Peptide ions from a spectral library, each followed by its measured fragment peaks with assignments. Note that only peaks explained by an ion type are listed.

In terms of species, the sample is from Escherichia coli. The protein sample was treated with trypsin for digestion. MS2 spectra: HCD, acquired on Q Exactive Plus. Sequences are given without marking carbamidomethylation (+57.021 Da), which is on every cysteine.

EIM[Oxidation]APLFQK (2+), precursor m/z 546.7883
84.081: 22.8 [K-NH3 immonium]
86.097: 99.5 [L/I immonium]
120.081: 51.3 [F immonium]
129.102: 40.9 [y1-H2O+]
130.086: 21.0 [y1-NH3+]
147.113: 41.2 [y1+]
191.085: 13.1 [M[Oxidation]A-CO internal]
215.139: 55.4 [a2+]
219.079: 11.2 [M[Oxidation]A internal]
258.144: 15.4 [y2-NH3+]
358.213: 12.7 [PLF internal]
372.158: 100.0 [b3-H2O+]
422.241: 23.0 [y3+]
443.196: 12.5 [b4-H2O+]
632.377: 74.5 [y5+]
703.413: 35.8 [y6+]
850.453: 21.4 [y7+]
Probability correct: 0.90

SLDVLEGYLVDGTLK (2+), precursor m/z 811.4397
129.102: 4.6 [y1-H2O+]
136.075: 8.4 [Y immonium]
147.113: 6.5 [y1+]
173.128: 46.8 [a2+]
187.107: 19.2 [DV-CO internal]
197.128: 4.4 [TL-H2O internal]
201.123: 32.1 [b2+]
213.159: 5.6 [VL internal]
215.102: 10.5 [DV internal]
215.138: 5.0 [TL internal]
229.118: 5.0 [LD internal]
243.133: 9.7 [LE internal]
260.197: 7.2 [y2+]
316.150: 100.0 [b3+]
328.186: 7.5 [LDV internal]
387.224: 22.1 [a4+]
397.207: 13.8 [b4-H2O+]
415.218: 28.7 [b4+]
418.265: 26.4 [y4+]
500.308: 5.1 [a5+]
510.294: 7.8 [b5-H2O+]
528.301: 8.0 [b5+]
533.293: 19.6 [y5+]
632.361: 16.9 [y6+]
745.445: 17.2 [y7+]
908.507: 13.5 [y8+]
965.529: 65.5 [y9+]
1076.559: 9.5 [y10-H2O+]
1094.570: 64.2 [y10+]
1207.656: 55.4 [y11+]
1306.721: 9.4 [y12+]
1421.759: 10.2 [y13+]
Probability correct: 0.99

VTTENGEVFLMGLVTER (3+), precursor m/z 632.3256
173.128: 5.1 [a2+]
175.119: 14.4 [y1+]
183.112: 2.8 [b2-H2O+]
189.069: 4.0 [MG internal]
201.124: 7.0 [b2+]
217.136: 5.3 [LM-CO internal]
231.097: 3.4 [TE internal]
245.131: 2.9 [LM internal]
302.153: 5.8 [LMG internal]
304.162: 5.9 [y2+]
388.183: 3.5 [y3-NH3+]
405.208: 27.3 [y3+]
504.277: 36.4 [y4+]
617.361: 15.7 [y5+]
674.382: 100.0 [y6+]
713.305: 4.3 [b7-H2O+]
714.293: 4.2 [b7-NH3+]
731.317: 9.5 [b7+]
805.421: 54.2 [y7+]
812.375: 5.7 [b8-H2O+]
813.370: 6.1 [b8-NH3+]
830.389: 14.5 [b8+]
918.504: 14.0 [y8+]
959.434: 5.7 [b9-H2O+]
977.449: 12.7 [b9+]
1065.563: 6.3 [y9+]
1090.544: 4.4 [b10+]
Probability correct: 0.99

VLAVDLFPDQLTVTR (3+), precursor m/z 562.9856
120.081: 100.0 [F immonium]
143.117: 14.2 [AV-CO internal]
171.113: 7.1 [AV internal]
175.118: 19.8 [y1+]
185.092: 6.6 [PD-CO internal]
185.165: 40.0 [a2+]
197.128: 14.2 [LT-H2O internal]
201.124: 17.1 [TV internal]
213.087: 21.0 [PD internal]
213.160: 29.6 [b2+]
215.139: 69.9 [LT internal]
229.117: 11.9 [DL internal]
276.168: 9.1 [y2+]
284.197: 17.3 [b3+]
286.140: 17.2 [AVD internal]
328.187: 12.9 [VDL internal]
341.147: 30.7 [PDQ internal]
399.223: 22.2 [LAVD internal]
456.744: 12.5 [y8-NH3++]
465.256: 35.8 [y8++]
476.283: 56.3 [y4+]
589.366: 36.5 [y5+]
717.426: 26.0 [y6+]
832.445: 21.9 [y7+]
929.502: 71.4 [y8+]
Probability correct: 0.99

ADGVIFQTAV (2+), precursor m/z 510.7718
72.081: 73.0 [V immonium]
74.061: 18.2 [T immonium]
84.045: 18.4 [Q-NH3 immonium]
86.097: 100.0 [L/I immonium]
101.071: 12.4 [Q immonium]
118.086: 44.9 [y1+]
120.081: 36.3 [F immonium]
145.097: 8.9 [TA-CO internal]
159.077: 11.3 [a2+]
173.092: 21.6 [TA internal]
187.071: 19.6 [b2+]
189.123: 18.1 [y2+]
213.160: 6.3 [VI internal]
233.165: 12.5 [IF-CO internal]
244.093: 20.0 [b3+]
261.160: 7.2 [IF internal]
272.124: 6.0 [DGV internal]
276.134: 23.9 [FQ internal]
290.171: 6.8 [y3+]
315.167: 22.4 [a4+]
325.151: 8.2 [b4-H2O+]
343.161: 23.9 [b4+]
359.170: 12.1 [FQT-H2O internal]
377.184: 8.3 [FQT internal]
400.219: 6.3 [y4-H2O+]
428.249: 6.3 [a5+]
448.220: 6.0 [FQTA internal]
456.244: 6.6 [b5+]
Probability correct: 0.99

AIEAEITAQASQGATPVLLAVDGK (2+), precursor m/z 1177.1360
204.134: 32.5 [y2+]
319.161: 72.1 [y3+]
330.129: 17.2 [EAE internal]
385.208: 17.0 [b4+]
418.232: 24.7 [y4+]
489.270: 83.1 [y5+]
514.253: 64.6 [b5+]
602.355: 18.8 [y6+]
715.437: 33.6 [y7+]
799.404: 20.6 [b8+]
911.559: 84.0 [y9+]
998.524: 21.3 [b10+]
1140.656: 100.0 [y12+]
1268.725: 19.9 [y13+]
1355.749: 89.3 [y14+]
1426.789: 64.3 [y15+]
1625.865: 34.9 [y17+]
1726.912: 32.0 [y18+]
Probability correct: 0.99